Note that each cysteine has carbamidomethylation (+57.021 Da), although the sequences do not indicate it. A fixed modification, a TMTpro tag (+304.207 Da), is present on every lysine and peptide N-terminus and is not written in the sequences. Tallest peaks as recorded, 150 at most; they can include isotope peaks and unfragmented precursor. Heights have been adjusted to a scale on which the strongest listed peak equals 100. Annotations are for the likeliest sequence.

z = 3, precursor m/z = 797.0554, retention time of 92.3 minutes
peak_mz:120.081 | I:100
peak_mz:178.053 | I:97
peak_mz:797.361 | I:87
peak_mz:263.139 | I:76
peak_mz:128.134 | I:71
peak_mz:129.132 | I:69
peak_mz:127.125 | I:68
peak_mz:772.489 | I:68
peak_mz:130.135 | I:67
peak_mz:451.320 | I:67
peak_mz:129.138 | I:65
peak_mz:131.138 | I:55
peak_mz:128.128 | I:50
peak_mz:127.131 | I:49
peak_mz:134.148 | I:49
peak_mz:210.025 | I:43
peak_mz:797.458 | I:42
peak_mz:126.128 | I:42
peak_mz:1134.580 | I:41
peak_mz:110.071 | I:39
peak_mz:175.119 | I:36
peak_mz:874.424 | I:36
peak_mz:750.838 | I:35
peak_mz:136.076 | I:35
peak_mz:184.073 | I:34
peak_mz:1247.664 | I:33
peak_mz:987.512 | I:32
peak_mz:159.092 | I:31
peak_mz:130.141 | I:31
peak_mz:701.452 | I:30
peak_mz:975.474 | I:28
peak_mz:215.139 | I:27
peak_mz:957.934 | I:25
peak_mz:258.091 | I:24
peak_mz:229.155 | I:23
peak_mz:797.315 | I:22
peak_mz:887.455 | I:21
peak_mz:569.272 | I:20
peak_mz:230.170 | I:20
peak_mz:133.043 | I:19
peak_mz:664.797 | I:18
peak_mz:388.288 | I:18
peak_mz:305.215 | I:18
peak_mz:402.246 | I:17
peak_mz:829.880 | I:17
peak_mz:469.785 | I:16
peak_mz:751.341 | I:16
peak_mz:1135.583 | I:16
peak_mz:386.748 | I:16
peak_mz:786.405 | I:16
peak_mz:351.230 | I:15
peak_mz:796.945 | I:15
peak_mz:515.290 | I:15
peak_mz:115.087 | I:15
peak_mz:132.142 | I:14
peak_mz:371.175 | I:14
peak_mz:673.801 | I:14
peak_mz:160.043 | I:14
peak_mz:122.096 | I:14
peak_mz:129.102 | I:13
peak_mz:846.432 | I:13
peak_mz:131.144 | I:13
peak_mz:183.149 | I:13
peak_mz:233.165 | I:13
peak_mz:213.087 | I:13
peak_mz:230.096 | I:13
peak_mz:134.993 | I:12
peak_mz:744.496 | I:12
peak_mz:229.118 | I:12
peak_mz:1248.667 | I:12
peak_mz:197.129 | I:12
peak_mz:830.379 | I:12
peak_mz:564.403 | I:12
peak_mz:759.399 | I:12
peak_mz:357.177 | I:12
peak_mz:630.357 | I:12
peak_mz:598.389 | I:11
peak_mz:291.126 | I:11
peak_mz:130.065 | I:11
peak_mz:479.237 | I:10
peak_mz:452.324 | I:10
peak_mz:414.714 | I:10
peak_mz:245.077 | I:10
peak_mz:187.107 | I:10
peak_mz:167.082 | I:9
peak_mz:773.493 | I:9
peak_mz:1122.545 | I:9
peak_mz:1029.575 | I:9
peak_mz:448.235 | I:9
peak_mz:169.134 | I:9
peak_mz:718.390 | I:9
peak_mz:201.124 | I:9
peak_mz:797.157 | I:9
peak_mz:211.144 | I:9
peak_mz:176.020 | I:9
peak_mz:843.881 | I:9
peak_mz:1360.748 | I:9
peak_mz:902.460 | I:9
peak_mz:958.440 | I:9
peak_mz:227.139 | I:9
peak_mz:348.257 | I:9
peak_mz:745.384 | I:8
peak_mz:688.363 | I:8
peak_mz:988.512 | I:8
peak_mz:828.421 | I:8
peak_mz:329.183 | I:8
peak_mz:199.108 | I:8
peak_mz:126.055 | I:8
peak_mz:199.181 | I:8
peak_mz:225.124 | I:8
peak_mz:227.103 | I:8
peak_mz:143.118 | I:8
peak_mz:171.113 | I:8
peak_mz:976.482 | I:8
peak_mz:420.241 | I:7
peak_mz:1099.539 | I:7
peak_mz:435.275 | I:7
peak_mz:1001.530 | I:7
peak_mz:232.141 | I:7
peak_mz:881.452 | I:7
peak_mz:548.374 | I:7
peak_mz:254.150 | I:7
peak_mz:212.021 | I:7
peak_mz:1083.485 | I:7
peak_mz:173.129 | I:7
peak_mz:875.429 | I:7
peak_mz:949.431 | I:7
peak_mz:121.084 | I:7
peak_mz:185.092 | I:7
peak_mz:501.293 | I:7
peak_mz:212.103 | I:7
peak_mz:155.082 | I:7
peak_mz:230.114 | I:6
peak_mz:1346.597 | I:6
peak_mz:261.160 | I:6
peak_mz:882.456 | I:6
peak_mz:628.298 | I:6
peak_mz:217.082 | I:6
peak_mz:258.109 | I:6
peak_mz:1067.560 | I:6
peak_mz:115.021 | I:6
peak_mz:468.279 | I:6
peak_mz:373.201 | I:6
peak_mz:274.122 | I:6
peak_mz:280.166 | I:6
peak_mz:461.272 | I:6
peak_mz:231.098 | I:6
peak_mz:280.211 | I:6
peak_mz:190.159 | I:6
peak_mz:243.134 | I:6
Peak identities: 263.14 is y2 +PF, 420.24 is b1 +D, 786.41 is b4 +QTH, 887.46 is b5 +T, 1099.54 is b7 +PD, 1346.60 is b9 +SC, 673.80 is b9²⁺, 750.84 is b11²⁺ +PG, 843.88 is b12²⁺ +W, 957.93 is b14²⁺ +LD, 664.80 is b9-H2O²⁺, 569.27 is internal PGWLD, 110.07 is immonium H, 120.08 is immonium F, 133.04 is immonium C(cam), 159.09 is immonium W, 305.22 is whole tag, 126.13 is tag reporter, 127.13 is tag reporter, 127.13 is tag reporter, 128.13 is tag reporter, 128.13 is tag reporter, 129.13 is tag reporter, 129.14 is tag reporter, 130.14 is tag reporter, 130.14 is tag reporter, 131.14 is tag reporter, 131.14 is tag reporter, 132.14 is tag reporter, 134.15 is tag reporter, 121.08 is immonium F 13C, 751.34 is b11²⁺ 13C, 958.44 is b14²⁺ 13C
Possible identities:
1) DQTHTPDSCPGWLDVLPF: 0.99
Modified residues: only the fixed ones; Error: +2.6 ppm; Bond coverage: 9 of 17; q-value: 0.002; From protein: Ectonucleotide pyrophosphatase/phosphodiesterase family member 3 (Enpp3, Q6DYE8); Residues: 788-805; Cleavage: one end was not made by the enzyme; Stretches of unproven order: Q2-H4, P6-D7, S8-C9, P10-G11, L13-D14, V15-L16, P17-F18

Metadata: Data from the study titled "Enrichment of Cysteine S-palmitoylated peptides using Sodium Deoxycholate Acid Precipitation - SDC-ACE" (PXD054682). The study's record names Acyrthosiphon pisum and Mus musculus. Sample conditions: material: tissue membrane protein fraction (pooled TMT mix of six tissues); tmt channels: kidney, heart, brain, liver, brown adipose tissue, white adipose tissue (2 replicates each), tissue mixture; extract: SDC-ACE enriched de-palmitoylated peptides; method: TMTpro labelling, high pH RP fractionation, Orbitrap Exploris 480, HCD; fraction: high pH fraction 04. Peptides were produced with trypsin as the protease. How were the ions fragmented? By HCD.